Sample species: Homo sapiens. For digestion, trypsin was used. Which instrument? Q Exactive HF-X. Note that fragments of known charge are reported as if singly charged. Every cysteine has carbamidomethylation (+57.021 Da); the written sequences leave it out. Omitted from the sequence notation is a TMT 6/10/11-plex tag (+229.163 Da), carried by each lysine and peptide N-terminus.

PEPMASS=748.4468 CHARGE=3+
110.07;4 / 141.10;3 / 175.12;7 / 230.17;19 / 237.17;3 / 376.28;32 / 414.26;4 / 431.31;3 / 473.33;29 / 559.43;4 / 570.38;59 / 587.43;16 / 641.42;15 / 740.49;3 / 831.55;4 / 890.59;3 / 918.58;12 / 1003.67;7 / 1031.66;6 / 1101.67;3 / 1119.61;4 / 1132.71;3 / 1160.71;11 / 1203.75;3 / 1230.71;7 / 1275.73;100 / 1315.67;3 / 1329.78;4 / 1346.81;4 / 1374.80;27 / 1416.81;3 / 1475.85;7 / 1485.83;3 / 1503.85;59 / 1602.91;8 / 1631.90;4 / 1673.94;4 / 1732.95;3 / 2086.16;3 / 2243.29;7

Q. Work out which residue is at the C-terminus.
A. The residue is lysine (K).

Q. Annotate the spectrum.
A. [(376.28, "y1 +K"), (473.33, "y2 +P"), (237.17, "y2 2+"), (570.38, "y3 +P"), (641.42, "y4 +A"), (740.49, "y5 +V"), (587.43, "b1 +K"), (831.55, "b3 +PF"), (918.58, "b4 +S"), (1031.66, "b5 +I"), (1160.71, "b6 +E"), (1275.73, "b7 +D"), (1374.80, "b8 +V"), (1503.85, "b9 +E"), (1602.91, "b10 +V"), (1673.94, "b11 +A"), (1485.83, "b9-H2O"), (559.43, "a1"), (890.59, "a4"), (1003.67, "a5"), (1132.71, "a6"), (1346.81, "a8"), (1475.85, "a9"), (230.17, "cleaved tag")]

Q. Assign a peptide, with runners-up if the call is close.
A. KPFSIEDVEVAPPK
Reliability: 99%
Close rivals: none in contention

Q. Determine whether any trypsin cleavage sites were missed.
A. None present.

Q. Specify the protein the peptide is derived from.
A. All-trans-retinol dehydrogenase [NAD(+)] ADH1B (ADH1B, P00325), residues 20 to 33.

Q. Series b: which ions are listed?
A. b1, b3, b4, b5, b6, b7, b8, b9, b10 and b11.

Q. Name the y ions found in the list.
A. y1, y2, y3, y4 and y5.